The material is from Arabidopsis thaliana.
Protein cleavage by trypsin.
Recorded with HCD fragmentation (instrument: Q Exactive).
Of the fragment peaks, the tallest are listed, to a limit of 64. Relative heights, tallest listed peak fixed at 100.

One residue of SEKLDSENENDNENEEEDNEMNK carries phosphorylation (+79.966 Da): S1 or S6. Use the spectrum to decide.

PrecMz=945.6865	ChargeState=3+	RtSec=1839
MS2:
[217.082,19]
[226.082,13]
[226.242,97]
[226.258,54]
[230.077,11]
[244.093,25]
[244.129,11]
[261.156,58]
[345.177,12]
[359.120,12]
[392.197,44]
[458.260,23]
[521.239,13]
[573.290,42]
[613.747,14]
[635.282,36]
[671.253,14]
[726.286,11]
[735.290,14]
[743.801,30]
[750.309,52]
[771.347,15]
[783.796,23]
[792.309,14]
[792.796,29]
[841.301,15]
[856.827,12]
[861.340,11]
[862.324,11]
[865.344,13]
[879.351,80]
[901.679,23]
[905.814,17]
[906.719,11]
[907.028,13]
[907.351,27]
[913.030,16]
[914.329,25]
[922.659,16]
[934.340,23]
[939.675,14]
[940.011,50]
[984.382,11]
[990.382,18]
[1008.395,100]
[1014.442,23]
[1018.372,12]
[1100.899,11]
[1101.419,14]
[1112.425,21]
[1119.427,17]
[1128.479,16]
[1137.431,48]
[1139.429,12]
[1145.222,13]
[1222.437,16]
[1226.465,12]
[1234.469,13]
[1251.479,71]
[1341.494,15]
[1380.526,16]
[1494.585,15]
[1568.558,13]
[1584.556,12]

S6 fits b2 at 217.082, b4 at 458.260 and b5 at 573.290; the alternative, S1, fails to. The modification is assigned to S6: SEKLDS(+79.97)ENENDNENEEEDNEMNK.

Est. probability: 99%
Ions assigned: y8 = 1008.395, y7 = 879.351, y10 = 1251.479, y2 = 261.156, y6 = 750.309, precursor-NH3^3 = 940.011, y9 = 1137.431, y3 = 392.197, b5 = 573.290, y5 = 635.282, b13-H3PO4^2 = 743.801, b13^2 = 792.796, internal EN = 244.093, b15^2 = 914.329, b13-H2O^2 = 783.796, b9-H3PO4 = 1014.442, b4 = 458.260, b9 = 1112.425, b2 = 217.082, y8-H2O = 990.382, y9-H2O = 1119.427, b15-NH3^2 = 905.814, b20^2 = 1222.437, precursor-H3PO4^3 = 913.030, y11 = 1380.526, b10-H3PO4 = 1128.479, y12 = 1494.585, b11 = 1341.494, b14-NH3^2 = 841.301, b7-H3PO4 = 771.347, b11^2 = 671.253, precursor-H2O^3 = 939.675, internal EN-H2O = 226.082, y10-NH3 = 1234.469, b15-H3PO4^2 = 865.344, y4 = 521.239, internal END = 359.120, b13 = 1584.556, b3 = 345.177, b10 = 1226.465, y7-H2O = 861.340, b18^2 = 1100.899, internal ND = 230.077, y14^2 = 862.324, y2-NH3 = 244.129